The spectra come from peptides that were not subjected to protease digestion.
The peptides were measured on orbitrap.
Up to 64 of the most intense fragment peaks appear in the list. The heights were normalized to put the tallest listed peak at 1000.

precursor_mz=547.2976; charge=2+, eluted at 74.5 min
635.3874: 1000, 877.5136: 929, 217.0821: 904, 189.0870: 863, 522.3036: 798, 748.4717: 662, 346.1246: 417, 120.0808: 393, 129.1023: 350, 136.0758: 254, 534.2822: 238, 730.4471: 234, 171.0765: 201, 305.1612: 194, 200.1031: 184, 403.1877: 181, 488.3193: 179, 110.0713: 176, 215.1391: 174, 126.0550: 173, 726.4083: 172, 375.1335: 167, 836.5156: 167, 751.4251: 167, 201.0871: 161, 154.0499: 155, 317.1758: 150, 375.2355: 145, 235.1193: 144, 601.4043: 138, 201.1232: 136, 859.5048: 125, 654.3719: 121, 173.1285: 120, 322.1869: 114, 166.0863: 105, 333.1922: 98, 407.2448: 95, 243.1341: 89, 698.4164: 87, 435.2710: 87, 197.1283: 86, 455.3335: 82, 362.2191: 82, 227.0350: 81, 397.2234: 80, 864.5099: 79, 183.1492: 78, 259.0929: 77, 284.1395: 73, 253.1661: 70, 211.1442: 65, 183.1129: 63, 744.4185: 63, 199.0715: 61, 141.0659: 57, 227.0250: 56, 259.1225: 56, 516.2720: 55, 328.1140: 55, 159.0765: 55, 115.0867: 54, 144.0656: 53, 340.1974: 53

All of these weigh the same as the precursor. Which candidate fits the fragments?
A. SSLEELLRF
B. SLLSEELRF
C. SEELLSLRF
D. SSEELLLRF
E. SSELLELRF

Answer: C, SEELLSLRF.

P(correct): 99%
Annotated peaks:
  166.0863 y1
  322.1869 y2
  435.2710 y3
  522.3036 y4
  635.3874 y5
  748.4717 y6
  877.5136 y7
  217.0821 b2
  346.1246 b3
  305.1612 y2-NH3
  859.5048 y7-H2O
  199.0715 b2-H2O
  328.1140 b3-H2O
  189.0870 a2
  173.1285 int. LS-CO
  183.1129 int. LS-H2O
  201.1232 int. LS
  215.1391 int. EL-CO
  243.1341 int. EL
  259.0929 int. EE
  120.0808 imm F